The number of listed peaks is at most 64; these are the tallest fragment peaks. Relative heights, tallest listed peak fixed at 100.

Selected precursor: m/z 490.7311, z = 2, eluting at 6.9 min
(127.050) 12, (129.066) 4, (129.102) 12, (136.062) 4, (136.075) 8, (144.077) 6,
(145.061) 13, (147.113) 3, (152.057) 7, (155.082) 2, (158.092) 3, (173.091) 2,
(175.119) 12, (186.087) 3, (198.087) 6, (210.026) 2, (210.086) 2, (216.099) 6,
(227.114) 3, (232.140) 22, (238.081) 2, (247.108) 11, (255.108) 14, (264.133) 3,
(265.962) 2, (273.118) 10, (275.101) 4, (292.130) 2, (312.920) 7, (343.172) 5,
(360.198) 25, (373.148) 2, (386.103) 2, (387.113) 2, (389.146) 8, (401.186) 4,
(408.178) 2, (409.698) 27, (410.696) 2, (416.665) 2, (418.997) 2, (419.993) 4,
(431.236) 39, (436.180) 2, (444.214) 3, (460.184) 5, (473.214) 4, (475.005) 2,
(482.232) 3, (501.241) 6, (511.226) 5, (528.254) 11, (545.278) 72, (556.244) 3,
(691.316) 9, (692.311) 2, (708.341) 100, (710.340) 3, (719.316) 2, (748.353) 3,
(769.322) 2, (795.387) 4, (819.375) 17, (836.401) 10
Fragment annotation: 175.119 is y1 +R; 232.140 is y2 +G; 360.198 is y3 +Q; 431.236 is y4 +A; 545.278 is y5 +N; 708.341 is y6 +Y; 836.401 is y7 +Q; 145.061 is b2 +GS; 273.118 is b3 +Q; 436.180 is b4 +Y; 158.092 is y1-17; 343.172 is y3-17; 528.254 is y5-17; 691.316 is y6-17; 819.375 is y7-17; 127.050 is b2-18; 255.108 is b3-18; 186.087 is int NA; 198.087 is int SQ-18; 216.099 is int SQ; 264.133 is int QY-28; 292.130 is int QY; 136.075 is imm(Y)
Proposed sequence: GSQYNAQGR
Match probability: 0.99
Modified residues: none | Precursor mass error: +0.5 ppm | Intensity explained: 69% | Bond coverage: 7 of 8 | Observed mass: 979.448 Da

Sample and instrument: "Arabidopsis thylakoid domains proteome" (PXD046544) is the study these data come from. Organism(s): Arabidopsis thaliana. Enzyme used for proteolysis: trypsin. Mass spectrometer Q Exactive, fragmentation HCD.